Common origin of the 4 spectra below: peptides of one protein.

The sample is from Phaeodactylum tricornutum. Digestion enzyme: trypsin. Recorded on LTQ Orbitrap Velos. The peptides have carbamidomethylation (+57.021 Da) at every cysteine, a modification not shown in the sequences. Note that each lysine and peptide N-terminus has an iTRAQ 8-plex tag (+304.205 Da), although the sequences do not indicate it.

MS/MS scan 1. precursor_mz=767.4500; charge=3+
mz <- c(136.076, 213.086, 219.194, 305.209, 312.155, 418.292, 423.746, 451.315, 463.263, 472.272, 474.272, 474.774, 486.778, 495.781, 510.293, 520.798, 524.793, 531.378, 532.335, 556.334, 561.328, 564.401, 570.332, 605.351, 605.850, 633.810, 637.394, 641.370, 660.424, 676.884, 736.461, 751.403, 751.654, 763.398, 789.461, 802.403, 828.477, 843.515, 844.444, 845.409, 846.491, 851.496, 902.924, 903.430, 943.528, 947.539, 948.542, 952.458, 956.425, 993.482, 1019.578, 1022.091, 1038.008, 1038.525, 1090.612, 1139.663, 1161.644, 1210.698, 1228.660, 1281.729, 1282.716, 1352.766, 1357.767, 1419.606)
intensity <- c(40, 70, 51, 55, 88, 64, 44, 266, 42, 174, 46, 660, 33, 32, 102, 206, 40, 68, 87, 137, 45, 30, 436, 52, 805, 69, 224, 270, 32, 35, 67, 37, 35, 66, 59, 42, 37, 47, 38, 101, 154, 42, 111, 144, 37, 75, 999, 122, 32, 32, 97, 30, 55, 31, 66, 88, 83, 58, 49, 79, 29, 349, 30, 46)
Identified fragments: 451.315 is y1; 637.394 is y2; 736.461 is y3; 851.496 is y4; 948.542 is y5; 474.774 is y5(2+); 1019.578 is y6; 510.293 is y6(2+); 1090.612 is y7; 1161.644 is y8; 1357.767 is y10; 418.292 is b1; 531.378 is b2; 660.424 is b3; 789.461 is b4; 846.491 is b5; 943.528 is b6; 1139.663 is b8; 1210.698 is b9; 1281.729 is b10; 1352.766 is b11; 828.477 is b5-H2O; 213.086 is internal-PD; 312.155 is internal-PDV; 305.209 is whole tag
Proposed peptide: IIEEGPPVAAAPDVWK
Assignment confidence: fairly high

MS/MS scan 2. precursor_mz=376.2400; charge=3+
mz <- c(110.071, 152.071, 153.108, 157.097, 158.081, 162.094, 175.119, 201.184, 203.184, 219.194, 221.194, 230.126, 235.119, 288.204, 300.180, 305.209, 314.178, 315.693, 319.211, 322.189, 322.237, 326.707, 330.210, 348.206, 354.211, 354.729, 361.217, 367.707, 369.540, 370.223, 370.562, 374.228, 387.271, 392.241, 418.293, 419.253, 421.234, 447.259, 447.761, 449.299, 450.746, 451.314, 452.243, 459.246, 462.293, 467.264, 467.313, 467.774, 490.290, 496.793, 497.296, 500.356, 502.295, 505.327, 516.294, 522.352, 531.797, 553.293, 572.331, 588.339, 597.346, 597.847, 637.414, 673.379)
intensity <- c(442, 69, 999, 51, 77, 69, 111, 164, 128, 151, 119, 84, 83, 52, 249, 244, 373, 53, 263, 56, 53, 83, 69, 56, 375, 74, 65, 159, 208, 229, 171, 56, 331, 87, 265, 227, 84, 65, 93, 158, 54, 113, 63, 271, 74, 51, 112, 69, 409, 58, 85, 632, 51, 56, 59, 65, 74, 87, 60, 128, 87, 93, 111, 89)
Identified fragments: 175.119 is y1; 288.204 is y2; 387.271 is y3; 500.356 is y4; 637.414 is y5; 319.211 is y5(2+); 354.729 is y6(2+); 419.253 is b1; 490.290 is b2; 314.178 is b3(2+); 462.293 is a2; 370.562 is parent-NH3(3+); 322.189 is internal-AHL; 110.071 is immonium H
Proposed peptide: NAHLVLR
Assignment confidence: high

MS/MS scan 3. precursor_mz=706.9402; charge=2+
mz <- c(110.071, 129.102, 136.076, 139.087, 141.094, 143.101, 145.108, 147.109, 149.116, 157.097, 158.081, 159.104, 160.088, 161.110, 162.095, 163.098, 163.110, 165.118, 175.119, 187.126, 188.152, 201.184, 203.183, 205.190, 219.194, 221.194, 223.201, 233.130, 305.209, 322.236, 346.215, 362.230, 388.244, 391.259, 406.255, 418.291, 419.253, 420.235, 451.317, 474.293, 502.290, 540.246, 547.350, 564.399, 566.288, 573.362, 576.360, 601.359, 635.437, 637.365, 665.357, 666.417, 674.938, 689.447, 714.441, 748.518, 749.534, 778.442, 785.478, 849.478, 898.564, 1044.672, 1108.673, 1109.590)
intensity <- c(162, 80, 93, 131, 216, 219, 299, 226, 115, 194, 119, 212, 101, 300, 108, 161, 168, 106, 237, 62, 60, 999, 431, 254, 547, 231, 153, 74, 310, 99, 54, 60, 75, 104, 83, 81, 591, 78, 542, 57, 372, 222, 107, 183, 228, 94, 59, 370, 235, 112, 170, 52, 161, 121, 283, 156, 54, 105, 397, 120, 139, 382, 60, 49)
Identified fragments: 451.317 is y1; 564.399 is y2; 635.437 is y3; 748.518 is y4; 419.253 is b1; 566.288 is b2; 665.357 is b3; 778.442 is b4; 849.478 is b5; 502.290 is b2-CH4SO; 601.359 is b3-CH4SO; 714.441 is b4-CH4SO; 785.478 is b5-CH4SO; 898.564 is b6-CH4SO; 391.259 is a1; 637.365 is a3; 674.938 is parent-CH4SO(2+); 305.209 is whole tag
Proposed peptide: NM(+15.99)VLALK
Assignment confidence: high

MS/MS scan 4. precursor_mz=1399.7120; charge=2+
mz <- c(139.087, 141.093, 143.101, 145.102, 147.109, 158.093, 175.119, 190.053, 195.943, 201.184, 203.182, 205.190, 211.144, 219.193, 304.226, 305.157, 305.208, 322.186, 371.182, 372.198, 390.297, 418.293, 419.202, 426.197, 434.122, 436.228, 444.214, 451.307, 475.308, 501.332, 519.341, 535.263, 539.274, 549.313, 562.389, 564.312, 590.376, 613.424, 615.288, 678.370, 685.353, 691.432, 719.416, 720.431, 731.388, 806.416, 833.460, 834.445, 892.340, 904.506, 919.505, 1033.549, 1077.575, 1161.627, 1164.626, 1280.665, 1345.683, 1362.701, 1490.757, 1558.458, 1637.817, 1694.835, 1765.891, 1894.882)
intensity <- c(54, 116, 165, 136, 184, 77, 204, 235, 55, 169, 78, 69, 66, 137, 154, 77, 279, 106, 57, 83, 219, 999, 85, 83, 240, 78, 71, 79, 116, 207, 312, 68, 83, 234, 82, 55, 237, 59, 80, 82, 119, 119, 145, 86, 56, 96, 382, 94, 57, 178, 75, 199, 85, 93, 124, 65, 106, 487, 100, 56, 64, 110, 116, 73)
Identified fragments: 175.119 is y1; 322.186 is y2; 436.228 is y3; 549.313 is y4; 678.370 is y5; 806.416 is y6; 919.505 is y7; 1077.575 is y9; 1362.701 is y12; 1490.757 is y13; 1637.817 is y14; 1694.835 is y15; 1765.891 is y16; 418.293 is b1; 519.341 is b2; 590.376 is b3; 719.416 is b4; 833.460 is b5; 904.506 is b6; 1033.549 is b7; 1161.627 is b9; 158.093 is y1-NH3; 305.157 is y2-NH3; 419.202 is y3-NH3; 1345.683 is y12-NH3; 501.332 is b2-H2O; 390.297 is a1; 562.389 is a3; 691.432 is a4
Proposed peptide: ITAENAEAGFQPTSGTLQELNFR
Assignment confidence: high

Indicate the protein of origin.
biotin carboxylase (PTTT1_LOCUS32699, A0A8J9T785).

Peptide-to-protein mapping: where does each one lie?
IIEEGPPVAAAPDVWK (303-318), ITAENAEAGFQPTSGTLQELNFR (428-450), NMVLALK (491-497), NAHLVLR (801-807).

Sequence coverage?
Sequence coverage is 6% (53 of 876 residues).